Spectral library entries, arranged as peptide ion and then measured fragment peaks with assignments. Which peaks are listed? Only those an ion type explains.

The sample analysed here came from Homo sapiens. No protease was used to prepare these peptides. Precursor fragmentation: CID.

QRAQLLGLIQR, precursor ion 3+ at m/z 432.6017
293.69	7	y_5²⁺
299.18	8	b_5²⁺
303.18	18	y_2
346.71	8	b_6-H2O²⁺
347.21	14	b_6-NH3²⁺
350.23	9	y_6²⁺
355.72	57	b_6²⁺
375.22	3	b_7-H2O²⁺
375.72	4	b_7-NH3²⁺
384.23	10	b_7²⁺
416.26	47	y_3
440.77	25	b_8²⁺
484.26	6	b_4
497.31	12	b_9²⁺
529.35	12	y_4
561.34	5	b_10²⁺
586.37	100	y_5
597.35	25	b_5
699.45	6	y_6
710.43	8	b_6
767.45	6	b_7
Conf.: 99%